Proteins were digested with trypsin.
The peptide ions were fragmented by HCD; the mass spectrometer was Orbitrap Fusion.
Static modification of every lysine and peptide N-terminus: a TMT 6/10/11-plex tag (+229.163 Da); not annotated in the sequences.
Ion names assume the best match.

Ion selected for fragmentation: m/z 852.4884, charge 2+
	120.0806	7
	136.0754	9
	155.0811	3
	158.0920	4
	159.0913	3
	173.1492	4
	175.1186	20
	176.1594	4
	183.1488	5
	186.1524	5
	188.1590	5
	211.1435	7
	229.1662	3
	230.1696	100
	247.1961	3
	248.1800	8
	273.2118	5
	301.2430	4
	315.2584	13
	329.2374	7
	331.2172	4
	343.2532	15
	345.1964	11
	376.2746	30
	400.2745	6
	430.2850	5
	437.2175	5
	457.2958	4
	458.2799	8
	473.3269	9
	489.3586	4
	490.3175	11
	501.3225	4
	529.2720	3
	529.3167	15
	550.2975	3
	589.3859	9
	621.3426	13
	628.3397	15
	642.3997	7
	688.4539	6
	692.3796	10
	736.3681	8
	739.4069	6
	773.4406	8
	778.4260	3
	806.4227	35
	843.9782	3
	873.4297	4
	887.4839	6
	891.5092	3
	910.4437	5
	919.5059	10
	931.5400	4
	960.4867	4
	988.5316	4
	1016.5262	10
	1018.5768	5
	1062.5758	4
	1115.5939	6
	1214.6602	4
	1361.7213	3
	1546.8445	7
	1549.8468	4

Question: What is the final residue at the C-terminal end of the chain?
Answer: K, that is, lysine.

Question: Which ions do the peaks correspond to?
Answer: [(230.1696, "tag ion"), (315.2584, "a1"), (343.2532, "b1"), (376.2746, "y1"), (400.2745, "b2"), (490.3175, "y2"), (501.3225, "a3"), (529.3167, "b3"), (589.3859, "y3"), (642.3997, "b4"), (688.4539, "y4"), (773.4406, "b5"), (843.9782, "parent-NH3++"), (887.4839, "b6"), (931.5400, "y6"), (988.5316, "a7"), (1016.5262, "b7"), (1062.5758, "y7"), (1115.5939, "b8"), (1214.6602, "b9"), (1361.7213, "y10")]

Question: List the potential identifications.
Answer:
- IGELMNEVVNK (0.99)

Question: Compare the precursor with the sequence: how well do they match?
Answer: Error -4.2 ppm vs. calculated m/z 852.4919.